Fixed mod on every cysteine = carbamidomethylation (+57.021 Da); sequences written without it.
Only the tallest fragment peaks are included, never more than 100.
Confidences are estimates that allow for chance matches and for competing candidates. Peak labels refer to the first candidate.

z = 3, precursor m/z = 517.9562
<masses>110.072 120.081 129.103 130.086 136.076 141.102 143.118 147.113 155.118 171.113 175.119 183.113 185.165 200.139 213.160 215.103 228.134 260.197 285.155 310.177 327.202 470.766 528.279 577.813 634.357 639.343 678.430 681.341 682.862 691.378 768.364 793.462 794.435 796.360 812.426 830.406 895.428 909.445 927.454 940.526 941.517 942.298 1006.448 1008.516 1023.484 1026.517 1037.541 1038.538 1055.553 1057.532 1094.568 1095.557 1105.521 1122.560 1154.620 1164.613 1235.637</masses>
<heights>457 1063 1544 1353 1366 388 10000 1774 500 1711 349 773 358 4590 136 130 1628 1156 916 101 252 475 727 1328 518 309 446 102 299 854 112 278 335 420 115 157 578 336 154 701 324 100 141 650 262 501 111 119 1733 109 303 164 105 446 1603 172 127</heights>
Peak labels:
mz,ion
120.08,imm F
129.10,y(1)-H2O
130.09,y(1)-NH3
136.08,imm Y
143.12,a(2)
147.11,y(1)
171.11,b(2)
185.17,IV-CO internal
200.14,IN-CO internal
213.16,IV internal
215.10,VD internal
228.13,IN internal
260.20,y(2)
285.16,b(3)
327.20,NIV internal
470.77,y(7)++
528.28,y(8)++
577.81,y(9)++
634.36,y(10)++
678.43,y(5)
682.86,y(11)-NH3++
691.38,y(11)++
793.46,y(6)
940.53,y(7)
1037.54,y(8)-H2O
1038.54,y(8)-H2O iso1
1055.55,y(8)
1154.62,y(9)
Top hit: GINIVDFDRYVLK, 99%
Mods: none
Calculated monoisotopic mass: 1550.8457 Da
Error: +0.7 ppm
Explained intensity: 81%
Bond coverage: 9 of 12
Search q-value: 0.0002
Precursor neutral mass: 1550.847 Da
Stretches of unproven order: G1-I2, R9-V11

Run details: Species of origin: Aedes aegypti aegypti. Recorded for this sample: material: eggshell from mature ovarian follicles; extract: 6 M guanidine hydrochloride extraction, gel band; time: 4 days after blood meal. Peptides were produced with trypsin as the protease. MS instrument: Q Exactive Plus.